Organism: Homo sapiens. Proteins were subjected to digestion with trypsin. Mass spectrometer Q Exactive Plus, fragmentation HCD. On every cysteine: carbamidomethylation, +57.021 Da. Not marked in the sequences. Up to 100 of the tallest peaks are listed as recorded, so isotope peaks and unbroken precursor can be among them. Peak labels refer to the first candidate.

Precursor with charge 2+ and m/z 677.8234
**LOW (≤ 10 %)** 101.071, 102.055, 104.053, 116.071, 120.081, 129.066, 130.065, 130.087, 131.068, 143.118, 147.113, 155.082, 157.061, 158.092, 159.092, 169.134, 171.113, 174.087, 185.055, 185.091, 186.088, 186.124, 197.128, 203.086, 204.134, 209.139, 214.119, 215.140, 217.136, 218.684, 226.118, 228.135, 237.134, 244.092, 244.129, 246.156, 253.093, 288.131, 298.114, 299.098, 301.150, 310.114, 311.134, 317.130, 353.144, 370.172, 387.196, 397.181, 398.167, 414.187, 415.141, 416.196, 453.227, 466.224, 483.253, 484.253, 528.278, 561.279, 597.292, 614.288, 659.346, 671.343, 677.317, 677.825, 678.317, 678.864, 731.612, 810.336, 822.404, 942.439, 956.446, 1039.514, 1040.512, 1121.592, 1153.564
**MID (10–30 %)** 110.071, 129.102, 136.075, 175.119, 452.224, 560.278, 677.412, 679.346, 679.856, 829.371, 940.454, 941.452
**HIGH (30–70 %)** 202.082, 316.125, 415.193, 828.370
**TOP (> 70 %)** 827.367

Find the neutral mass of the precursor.
Mass (neutral) 1353.632 Da, computed as (m/z − 1.00728) × 2.

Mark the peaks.
136.075: immonium Y; 158.092: y1-NH3; 174.087: a2; 175.119: y1; 185.055: b2-NH3; 186.124: internal-NV-CO; 202.082: b2; 203.086: b2 iso1; 214.119: internal-NV; 288.131: a3; 298.114: b3-H2O; 299.098: b3-NH3; 301.150: internal-SNV; 316.125: b3; 317.130: b3 iso1; 387.196: a4; 397.181: b4-H2O; 398.167: b4-NH3; 414.187: y6 2+; 415.193: b4; 416.196: b4 iso1; 452.224: y3; 453.227: y3 iso1; 528.278: b5; 677.825: precursor 2+; 810.336: y6-NH3; 827.367: y6; 828.370: y6 iso1; 829.371: y6 iso2; 940.454: y7; 941.452: y7 iso1; 1039.514: y8; 1040.512: y8 iso1; 1153.564: y9

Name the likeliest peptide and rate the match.
NSNVIPYDYNR
Probability correct: 0.99

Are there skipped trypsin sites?
No.

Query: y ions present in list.
y1, y3, y6, y7, y8 and y9.

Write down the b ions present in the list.
b2, b3, b4 and b5.

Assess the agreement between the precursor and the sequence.
From the calculated m/z, 677.8229, an error of +0.7 ppm follows.